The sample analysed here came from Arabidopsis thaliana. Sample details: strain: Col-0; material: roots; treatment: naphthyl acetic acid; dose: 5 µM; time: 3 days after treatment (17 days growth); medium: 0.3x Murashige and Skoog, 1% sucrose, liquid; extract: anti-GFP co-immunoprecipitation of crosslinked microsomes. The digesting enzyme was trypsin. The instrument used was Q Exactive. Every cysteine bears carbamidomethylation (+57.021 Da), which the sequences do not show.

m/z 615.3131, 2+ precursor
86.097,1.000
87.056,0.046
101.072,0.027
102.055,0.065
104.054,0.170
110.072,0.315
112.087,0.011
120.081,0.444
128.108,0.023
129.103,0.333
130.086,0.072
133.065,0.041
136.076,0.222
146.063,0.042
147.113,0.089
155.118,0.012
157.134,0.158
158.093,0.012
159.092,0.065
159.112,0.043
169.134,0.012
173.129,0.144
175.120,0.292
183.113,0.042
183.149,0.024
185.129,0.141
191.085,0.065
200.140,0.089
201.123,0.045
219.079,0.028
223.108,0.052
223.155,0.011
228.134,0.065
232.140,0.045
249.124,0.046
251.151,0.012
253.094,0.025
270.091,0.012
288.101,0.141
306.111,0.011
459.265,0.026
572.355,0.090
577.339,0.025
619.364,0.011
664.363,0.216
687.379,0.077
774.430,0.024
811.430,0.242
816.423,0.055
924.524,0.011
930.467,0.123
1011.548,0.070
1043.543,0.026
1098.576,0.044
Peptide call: MSSLFSTTSIR, 0.99
Calculated monoisotopic mass: 1228.6122 Da; Mass error: -0.4 ppm; Matched intensity: 55%; Cleavages seen: 7 of 10
Peak assignments: [(175.120, "y1+"), (577.339, "y5+"), (664.363, "y6+"), (811.430, "y7+"), (924.524, "y8+"), (1011.548, "y9+"), (1098.576, "y10+"), (219.079, "b2+"), (306.111, "b3+"), (158.093, "y1-NH3+"), (459.265, "y4-NH3+"), (288.101, "b3-H2O+"), (191.085, "a2+"), (173.129, "internal SL-CO"), (183.113, "internal SL-H2O"), (201.123, "internal SL"), (86.097, "imm(L/I)"), (104.054, "imm(M)"), (112.087, "imm(R-NH3)"), (120.081, "imm(F)")]